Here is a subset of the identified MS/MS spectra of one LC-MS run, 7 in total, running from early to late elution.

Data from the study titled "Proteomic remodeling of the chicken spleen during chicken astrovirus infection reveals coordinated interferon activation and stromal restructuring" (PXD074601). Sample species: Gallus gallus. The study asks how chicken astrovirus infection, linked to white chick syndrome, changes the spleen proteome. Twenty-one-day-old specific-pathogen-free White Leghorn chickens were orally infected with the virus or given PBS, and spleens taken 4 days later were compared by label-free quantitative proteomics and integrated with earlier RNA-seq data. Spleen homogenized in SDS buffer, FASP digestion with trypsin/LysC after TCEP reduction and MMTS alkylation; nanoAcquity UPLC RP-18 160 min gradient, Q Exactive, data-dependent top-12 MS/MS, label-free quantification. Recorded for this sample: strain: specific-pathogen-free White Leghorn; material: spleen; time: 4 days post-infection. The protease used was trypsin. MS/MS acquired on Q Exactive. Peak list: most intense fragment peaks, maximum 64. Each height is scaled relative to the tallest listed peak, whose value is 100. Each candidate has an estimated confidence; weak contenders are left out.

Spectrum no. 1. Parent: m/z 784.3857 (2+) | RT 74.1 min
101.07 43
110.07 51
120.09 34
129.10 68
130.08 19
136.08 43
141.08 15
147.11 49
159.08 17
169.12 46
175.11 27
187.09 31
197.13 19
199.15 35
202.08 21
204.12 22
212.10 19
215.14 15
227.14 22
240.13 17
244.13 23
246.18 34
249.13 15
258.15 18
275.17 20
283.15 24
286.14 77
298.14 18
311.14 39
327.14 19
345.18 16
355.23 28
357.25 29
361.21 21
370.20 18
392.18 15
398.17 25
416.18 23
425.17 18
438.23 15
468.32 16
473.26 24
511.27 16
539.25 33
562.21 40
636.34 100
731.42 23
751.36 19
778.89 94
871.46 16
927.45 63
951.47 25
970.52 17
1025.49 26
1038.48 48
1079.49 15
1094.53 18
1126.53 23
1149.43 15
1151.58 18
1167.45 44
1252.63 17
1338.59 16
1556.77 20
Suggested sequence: ADQTLSSLDPTYAGK via the M+1 peak
Match probability: 99%
Fragment assignments:
immonium Q	101.07
y(1)-NH3	130.08
immonium Y	136.08
y(1)	147.11
y(3)-NH3	258.15
y(3)	275.17
b(4)-H2O	398.17
b(4)	416.18
y(4)	438.23
y(6)	636.34
y(7)	751.36
y(9)	951.47
y(11)	1151.58
y(12)	1252.63

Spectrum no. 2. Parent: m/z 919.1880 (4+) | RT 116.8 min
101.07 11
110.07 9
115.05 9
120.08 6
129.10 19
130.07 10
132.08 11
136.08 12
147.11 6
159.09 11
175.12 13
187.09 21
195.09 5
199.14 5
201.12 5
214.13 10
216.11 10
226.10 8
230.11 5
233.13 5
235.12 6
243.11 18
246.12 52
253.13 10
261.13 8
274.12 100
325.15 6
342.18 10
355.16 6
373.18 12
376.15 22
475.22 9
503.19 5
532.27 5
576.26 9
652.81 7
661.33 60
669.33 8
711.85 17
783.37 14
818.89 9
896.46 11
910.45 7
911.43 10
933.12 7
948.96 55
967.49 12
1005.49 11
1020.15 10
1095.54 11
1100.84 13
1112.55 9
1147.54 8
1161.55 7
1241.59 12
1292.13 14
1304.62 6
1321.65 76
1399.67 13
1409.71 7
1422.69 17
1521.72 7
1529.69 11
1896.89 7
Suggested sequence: SWVNQMESQTGEASKLPYDVTPEQALNHEEVR via the M+1 peak
Match probability: 95%
Fragment assignments:
immonium Q	101.07
immonium H	110.07
immonium Y	136.08
immonium W	159.09
y(1)	175.12
internal-QT	230.11
internal-NQ	243.11
a(2)	246.12
internal-VNQ	342.18
b(3)	373.18
internal-PYD	376.15
internal-PYDV	475.22
internal-NQME	503.19
y(4)	532.27
internal-PYDVT	576.26
y(11)-NH3++	652.81
y(11)++	661.33
y(5)	669.33
y(12)++	711.85
y(6)	783.37
y(14)++	818.89
y(7)	896.46
y(16)++	948.96
y(8)	967.49
y(17)++	1005.49
y(27)+++	1020.15
y(9)	1095.54
y(29)+++	1100.84
y(22)++	1241.59
y(23)++	1292.13
y(11)-NH3	1304.62
y(11)	1321.65
y(25)++	1399.67
y(12)	1422.69
y(27)++	1529.69
y(16)	1896.89

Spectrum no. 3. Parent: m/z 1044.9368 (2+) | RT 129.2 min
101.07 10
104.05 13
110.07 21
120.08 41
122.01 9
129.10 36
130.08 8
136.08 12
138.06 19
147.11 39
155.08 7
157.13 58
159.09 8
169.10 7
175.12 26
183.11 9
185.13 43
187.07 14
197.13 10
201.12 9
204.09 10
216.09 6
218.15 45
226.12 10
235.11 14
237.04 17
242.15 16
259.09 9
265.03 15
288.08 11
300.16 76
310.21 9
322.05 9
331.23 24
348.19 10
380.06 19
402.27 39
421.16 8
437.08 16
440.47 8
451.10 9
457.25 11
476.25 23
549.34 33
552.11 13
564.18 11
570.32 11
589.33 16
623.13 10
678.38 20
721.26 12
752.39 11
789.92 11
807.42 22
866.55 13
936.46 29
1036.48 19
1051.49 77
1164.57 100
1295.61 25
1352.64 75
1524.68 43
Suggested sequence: LADC[Methylthio]DGDGMLDEEEFALAK via the M+1 peak
Match probability: 99%
Fragment assignments:
immonium M	104.05
immonium F	120.08
y(1)-H2O	129.10
y(1)	147.11
a(2)	157.13
b(2)	185.13
internal-AD	187.07
y(2)-NH3	201.12
y(2)	218.15
internal-DC[Methylthio]-CO	237.04
internal-EE	259.09
internal-DC[Methylthio]	265.03
internal-DGD	288.08
b(3)	300.16
internal-C[Methylthio]DG	322.05
y(3)	331.23
internal-DC[Methylthio]D	380.06
y(4)	402.27
internal-DC[Methylthio]DG	437.08
internal-ADC[Methylthio]D	451.10
y(5)	549.34
b(5)	564.18
y(6)	678.38
y(7)	807.42
y(8)	936.46
y(9)	1051.49
y(10)	1164.57
y(11)	1295.61
y(12)	1352.64
y(14)	1524.68

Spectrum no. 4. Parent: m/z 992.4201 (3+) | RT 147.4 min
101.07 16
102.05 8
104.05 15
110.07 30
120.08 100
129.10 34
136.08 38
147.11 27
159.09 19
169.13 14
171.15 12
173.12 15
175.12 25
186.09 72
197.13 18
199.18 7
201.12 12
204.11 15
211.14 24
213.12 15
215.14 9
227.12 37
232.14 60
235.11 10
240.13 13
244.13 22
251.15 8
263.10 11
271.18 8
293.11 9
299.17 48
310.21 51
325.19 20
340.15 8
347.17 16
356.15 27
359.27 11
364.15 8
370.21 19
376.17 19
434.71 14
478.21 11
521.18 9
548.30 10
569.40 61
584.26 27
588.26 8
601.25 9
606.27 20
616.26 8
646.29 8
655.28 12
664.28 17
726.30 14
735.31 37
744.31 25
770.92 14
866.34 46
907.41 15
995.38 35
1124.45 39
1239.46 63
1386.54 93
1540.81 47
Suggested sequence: QKDQDEPEELDFLFDEEMEQMDGR via the M+2 peak
Match probability: 99%
Fragment assignments:
a(1)	101.07
immonium M	104.05
b(2)-H2O++	120.08
y(1)	175.12
y(2)	232.14
internal-DF-CO	235.11
b(2)-NH3	240.13
internal-KD	244.13
internal-DF	263.10
y(3)	347.17
internal-EPE	356.15
b(6)-NH3++	364.15
y(4)	478.21
internal-FDEE	521.18
internal-PEELD	584.26
y(5)-H2O	588.26
y(5)	606.27
b(11)-H2O++	655.28
b(11)++	664.28
b(6)-H2O	726.30
y(6)	735.31
b(6)	744.31
y(7)	866.34
y(8)	995.38
y(9)	1124.45
y(10)	1239.46
y(11)	1386.54

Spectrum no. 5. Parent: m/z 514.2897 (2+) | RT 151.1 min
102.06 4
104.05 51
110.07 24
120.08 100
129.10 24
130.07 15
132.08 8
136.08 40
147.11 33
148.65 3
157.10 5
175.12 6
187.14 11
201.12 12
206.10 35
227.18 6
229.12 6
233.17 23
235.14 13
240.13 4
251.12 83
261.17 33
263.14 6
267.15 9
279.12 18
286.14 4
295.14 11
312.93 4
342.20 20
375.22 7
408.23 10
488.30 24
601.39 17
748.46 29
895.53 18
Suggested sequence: MFFLLDIK via the M+1 peak
Match probability: 99%
Fragment assignments:
immonium M	104.05
immonium F	120.08
y(1)-H2O	129.10
y(1)	147.11
internal-LD-CO	201.12
internal-LL	227.18
internal-LD	229.12
a(2)	251.12
internal-FF-CO	267.15
b(2)	279.12
internal-FF	295.14
internal-LLD	342.20
y(3)	375.22
internal-FFL	408.23
y(4)	488.30
y(5)	601.39
y(6)	748.46
y(7)	895.53

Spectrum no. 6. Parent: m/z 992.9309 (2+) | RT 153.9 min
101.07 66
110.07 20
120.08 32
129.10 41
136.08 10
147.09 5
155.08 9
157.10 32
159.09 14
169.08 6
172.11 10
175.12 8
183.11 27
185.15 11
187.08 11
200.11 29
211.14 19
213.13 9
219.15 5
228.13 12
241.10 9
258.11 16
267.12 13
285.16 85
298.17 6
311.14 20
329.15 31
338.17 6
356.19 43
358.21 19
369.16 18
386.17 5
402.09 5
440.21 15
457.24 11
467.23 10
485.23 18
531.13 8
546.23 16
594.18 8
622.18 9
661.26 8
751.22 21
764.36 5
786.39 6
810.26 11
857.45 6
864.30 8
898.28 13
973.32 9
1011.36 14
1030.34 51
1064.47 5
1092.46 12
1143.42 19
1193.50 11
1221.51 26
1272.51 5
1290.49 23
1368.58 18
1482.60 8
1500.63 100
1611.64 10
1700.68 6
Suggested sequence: GVQAEPLFIGYC[Methylthio]DHEFGG
Match probability: 99%
Fragment assignments:
immonium Q	101.07
immonium H	110.07
immonium F	120.08
immonium Y	136.08
b(2)	157.10
internal-QA-CO	172.11
internal-QA	200.11
internal-VQ	228.13
b(3)	285.16
b(4)	356.19
internal-PLF	358.21
internal-C[Methylthio]DH	402.09
a(5)	457.24
b(5)-H2O	467.23
b(5)	485.23
internal-C[Methylthio]DHE	531.13
y(5)	546.23
y(6)	661.26
y(7)	810.26
y(8)	973.32
y(9)	1030.34
y(10)	1143.42
y(11)	1290.49
y(13)	1500.63

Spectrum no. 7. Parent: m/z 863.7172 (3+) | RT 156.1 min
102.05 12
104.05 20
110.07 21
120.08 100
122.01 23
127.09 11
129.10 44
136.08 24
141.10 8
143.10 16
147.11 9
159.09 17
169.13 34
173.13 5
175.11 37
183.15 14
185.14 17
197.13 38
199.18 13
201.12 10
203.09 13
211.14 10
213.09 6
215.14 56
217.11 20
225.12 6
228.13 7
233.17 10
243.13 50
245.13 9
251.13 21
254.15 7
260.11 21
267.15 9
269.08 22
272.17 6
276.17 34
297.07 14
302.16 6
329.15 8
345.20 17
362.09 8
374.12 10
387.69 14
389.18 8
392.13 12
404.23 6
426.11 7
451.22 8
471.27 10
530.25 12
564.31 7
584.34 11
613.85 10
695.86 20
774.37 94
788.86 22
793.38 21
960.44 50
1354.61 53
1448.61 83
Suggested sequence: ELC[Methylthio]FEPVFKPMEMADPFSMHR via the M+2 peak
Match probability: 90%
Fragment assignments:
a(1)	102.05
immonium M	104.05
immonium H	110.07
immonium F	120.08
internal-PV	197.13
internal-DP	213.09
a(2)	215.14
b(2)-H2O	225.12
b(2)	243.13
internal-PF	245.13
internal-C[Methylthio]F-CO	269.08
internal-FK	276.17
internal-C[Methylthio]F	297.07
b(3)-H2O	374.12
y(6)++	387.69
b(3)	392.13
internal-C[Methylthio]FE	426.11
y(4)	530.25
y(6)	774.37
y(13)++	788.86
y(8)	960.44
y(12)	1448.61